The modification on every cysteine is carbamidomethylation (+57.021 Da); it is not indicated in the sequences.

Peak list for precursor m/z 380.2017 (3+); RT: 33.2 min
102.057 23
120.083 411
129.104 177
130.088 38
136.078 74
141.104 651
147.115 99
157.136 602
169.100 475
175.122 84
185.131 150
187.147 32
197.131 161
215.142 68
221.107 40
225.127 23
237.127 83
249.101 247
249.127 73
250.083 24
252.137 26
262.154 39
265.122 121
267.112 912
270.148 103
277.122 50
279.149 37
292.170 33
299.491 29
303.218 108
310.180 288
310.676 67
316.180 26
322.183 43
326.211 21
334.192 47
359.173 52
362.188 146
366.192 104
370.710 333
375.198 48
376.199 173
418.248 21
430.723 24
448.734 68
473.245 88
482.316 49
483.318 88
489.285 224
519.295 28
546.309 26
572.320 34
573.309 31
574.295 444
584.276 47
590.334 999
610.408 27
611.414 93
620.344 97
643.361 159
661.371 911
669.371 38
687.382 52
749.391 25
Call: ELFETTDKR
Assignment confidence: fairly high
Chemical formula: C49H79N13O18
Precursor error: +14.6 ppm
Backbone bonds with an ion: 7 of 8
Protein: Cupin domain-containing protein (RAK27_03940, A0AAW9JYM2)
Location: 32-40
Species: Carnobacterium maltaromaticum
Measured neutral mass: 1137.583 Da
Order not shown by the fragments: E1-L2
What each peak is: 120.08 is immonium F, 303.22 is y2, 366.19 is y6-H2O++, 620.34 is y5, 175.12 is y1, 448.73 is y7++, 215.14 is a2, 310.68 is y5++, 375.20 is y6++, 299.49 is y7+++, 519.30 is y4, 749.39 is y6, 102.06 is a1, 225.13 is b2-H2O, 418.25 is y3

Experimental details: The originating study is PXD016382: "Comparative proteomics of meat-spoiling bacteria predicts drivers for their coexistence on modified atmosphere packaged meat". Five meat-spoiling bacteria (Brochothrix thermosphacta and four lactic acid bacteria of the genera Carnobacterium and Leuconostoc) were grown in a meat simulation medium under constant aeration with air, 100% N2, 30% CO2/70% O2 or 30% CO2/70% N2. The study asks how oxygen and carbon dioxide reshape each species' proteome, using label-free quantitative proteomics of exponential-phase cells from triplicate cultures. The sample: material: bacterial cells; medium: meat simulation medium; time: exponential growth phase. Digestion of the proteins employed trypsin. Data were collected with HCD fragmentation on Q Exactive HF-X.